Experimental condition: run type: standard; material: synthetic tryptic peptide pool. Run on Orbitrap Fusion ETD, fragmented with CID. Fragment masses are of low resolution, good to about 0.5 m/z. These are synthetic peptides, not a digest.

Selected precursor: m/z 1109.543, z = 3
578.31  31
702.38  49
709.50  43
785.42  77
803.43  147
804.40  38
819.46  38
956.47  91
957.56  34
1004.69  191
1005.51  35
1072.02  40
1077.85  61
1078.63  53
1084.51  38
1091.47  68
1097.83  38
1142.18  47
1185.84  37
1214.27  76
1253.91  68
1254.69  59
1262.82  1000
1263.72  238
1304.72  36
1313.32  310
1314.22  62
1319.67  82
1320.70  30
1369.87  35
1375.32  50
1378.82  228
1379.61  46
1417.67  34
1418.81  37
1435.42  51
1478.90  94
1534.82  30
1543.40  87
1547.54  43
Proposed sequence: LKESLMTPGSGAFPYQSDFWQHLQSSGLSK
Probability correct: 99%
Mods: none | Calculated monoisotopic mass: 3325.6078 Da | Share of listed intensity explained: 74% | Cleavages seen: 16 of 29 | Measured neutral mass: 3325.607 Da
Peak annotations:
y6 578.31
b6 702.38
b7-18 785.42
b7 803.43
b7 iso1 804.40
y8 819.46
y9 956.47
y17^2+ 1004.69
y29^3+ 1072.02
y20^2+ 1142.18
y22^2+ 1214.27
y23^2+ 1262.82
y24^2+ 1313.32
b13 1319.67
b13 iso1 1320.70
b24^2+ 1375.32
y25^2+ 1378.82
y12 1417.67
b25^2+ 1418.81
y26^2+ 1435.42
y27^2+ 1478.90
y28^2+ 1543.40
b28^2+ 1547.54